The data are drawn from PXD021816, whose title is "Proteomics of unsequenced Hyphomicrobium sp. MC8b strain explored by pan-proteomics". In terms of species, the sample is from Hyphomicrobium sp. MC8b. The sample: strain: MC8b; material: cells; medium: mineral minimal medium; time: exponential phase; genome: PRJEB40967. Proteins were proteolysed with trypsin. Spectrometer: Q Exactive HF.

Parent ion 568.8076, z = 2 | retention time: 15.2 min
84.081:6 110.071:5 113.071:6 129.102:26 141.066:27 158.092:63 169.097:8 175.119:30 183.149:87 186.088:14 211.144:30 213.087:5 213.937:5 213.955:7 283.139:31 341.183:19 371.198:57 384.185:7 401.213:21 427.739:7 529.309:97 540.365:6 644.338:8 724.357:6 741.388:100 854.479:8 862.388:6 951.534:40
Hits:
* NAPLPDKPER (prob. 99%)
Modifications: none | Matched intensity: 88%
Annotation:
84.08 → immonium K-NH3
158.09 → a2
169.10 → internal AP
175.12 → y1
183.15 → internal PL-CO
186.09 → b2
211.14 → internal PL
213.09 → internal PD
283.14 → b3
341.18 → internal PDK
371.20 → y6^2+
384.19 → y3-NH3
401.21 → y3
427.74 → y7^2+
529.31 → y4
644.34 → y5
724.36 → y6-NH3
741.39 → y6
854.48 → y7
951.53 → y8